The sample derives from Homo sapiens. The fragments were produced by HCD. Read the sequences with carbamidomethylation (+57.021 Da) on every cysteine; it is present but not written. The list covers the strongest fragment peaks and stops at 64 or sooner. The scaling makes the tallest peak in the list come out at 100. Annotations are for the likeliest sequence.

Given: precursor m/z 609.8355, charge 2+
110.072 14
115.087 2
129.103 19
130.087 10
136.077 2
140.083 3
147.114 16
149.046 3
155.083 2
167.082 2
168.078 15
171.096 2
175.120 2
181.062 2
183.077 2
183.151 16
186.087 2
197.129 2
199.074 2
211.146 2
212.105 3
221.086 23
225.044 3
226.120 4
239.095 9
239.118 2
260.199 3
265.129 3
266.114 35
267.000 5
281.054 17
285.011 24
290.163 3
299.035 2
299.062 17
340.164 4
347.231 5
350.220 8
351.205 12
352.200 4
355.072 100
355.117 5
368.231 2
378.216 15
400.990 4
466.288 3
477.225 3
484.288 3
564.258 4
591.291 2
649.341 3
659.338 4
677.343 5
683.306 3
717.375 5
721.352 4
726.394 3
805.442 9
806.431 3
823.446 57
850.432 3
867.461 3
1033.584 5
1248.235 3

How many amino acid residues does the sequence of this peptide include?
It contains 11 residues.

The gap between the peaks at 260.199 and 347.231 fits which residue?
They sit 87.032 apart, and that matches serine (S) (residue mass 87.032).

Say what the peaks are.
147.114 → y1
260.199 → y2
347.231 → y3
484.288 → y4
726.394 → y6
823.446 → y7
1033.584 → y9
186.087 → b2
129.103 → y1-H2O
130.087 → y1-NH3
805.442 → y7-H2O
168.078 → b2-H2O
265.129 → b3-H2O
266.114 → b3-NH3
378.216 → b4-H2O
717.375 → b7-H2O
340.164 → internal PNQ
477.225 → internal PNQH
564.258 → internal PNQHS
677.343 → internal PNQHSL
110.072 → Imm-H

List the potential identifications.
QGPLPNQHSLK
Certainty: 0.99
Other candidates: none found

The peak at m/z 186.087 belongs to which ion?
For m/z 186.087, the assignment is b2: the first 2 residues (QG), charge 1+.

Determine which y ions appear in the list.
y1, y2, y3, y4, y6, y7 and y9.